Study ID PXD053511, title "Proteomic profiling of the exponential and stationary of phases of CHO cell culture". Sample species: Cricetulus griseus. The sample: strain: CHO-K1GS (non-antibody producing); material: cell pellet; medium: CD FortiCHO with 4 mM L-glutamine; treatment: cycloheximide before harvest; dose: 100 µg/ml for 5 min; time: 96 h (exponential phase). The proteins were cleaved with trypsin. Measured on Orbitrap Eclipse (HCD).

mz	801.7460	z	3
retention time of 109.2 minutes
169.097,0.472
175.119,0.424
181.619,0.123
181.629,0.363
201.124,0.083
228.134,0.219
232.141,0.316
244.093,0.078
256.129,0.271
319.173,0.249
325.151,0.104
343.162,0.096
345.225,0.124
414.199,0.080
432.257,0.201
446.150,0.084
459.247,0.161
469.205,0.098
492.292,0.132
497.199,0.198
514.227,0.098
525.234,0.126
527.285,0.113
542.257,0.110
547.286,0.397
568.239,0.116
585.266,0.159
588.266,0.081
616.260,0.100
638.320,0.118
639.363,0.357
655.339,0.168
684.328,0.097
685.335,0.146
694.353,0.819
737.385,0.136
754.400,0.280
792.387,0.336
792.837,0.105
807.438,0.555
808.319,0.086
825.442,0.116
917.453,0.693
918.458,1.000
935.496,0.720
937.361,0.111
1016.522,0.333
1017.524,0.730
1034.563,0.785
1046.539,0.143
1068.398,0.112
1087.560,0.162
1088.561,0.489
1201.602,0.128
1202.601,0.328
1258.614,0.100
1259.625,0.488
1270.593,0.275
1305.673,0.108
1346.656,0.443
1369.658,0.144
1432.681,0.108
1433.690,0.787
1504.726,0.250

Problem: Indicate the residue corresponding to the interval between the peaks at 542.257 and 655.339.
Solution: The interval measures 113.082 and matches leucine or isoleucine (L/I), residue mass 113.084.

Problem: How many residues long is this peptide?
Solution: Number of residues: 23.

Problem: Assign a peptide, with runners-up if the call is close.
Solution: QDGQLLVAGSEDGVVQLFDISGR
Match probability: 99%

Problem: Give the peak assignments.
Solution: 175.119 (y1) | 201.124 (internal IS) | 228.134 (internal VQ) | 232.141 (y2) | 244.093 (b2) | 319.173 (y3) | 414.199 (internal DGQL) | 432.257 (y4) | 459.247 (y8-H2O²⁺) | 525.234 (b5-NH3) | 542.257 (b5) | 547.286 (y5) | 638.320 (b6-NH3) | 655.339 (b6) | 694.353 (y6) | 737.385 (b7-NH3) | 807.438 (y7) | 825.442 (b8) | 935.496 (y8) | 1034.563 (y9) | 1270.593 (b13) | 1305.673 (y12) | 1369.658 (b14) | 1504.726 (y14-NH3)

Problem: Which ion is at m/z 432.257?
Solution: m/z 432.257 is due to y4, that is, the last 4 residues (ISGR), charge 1+.

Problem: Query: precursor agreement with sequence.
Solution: The calculated m/z equals 801.7432; accordingly, the error equals +3.5 ppm.

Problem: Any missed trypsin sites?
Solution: None.

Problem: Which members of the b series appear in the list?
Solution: b2, b5, b6, b8, b13 and b14.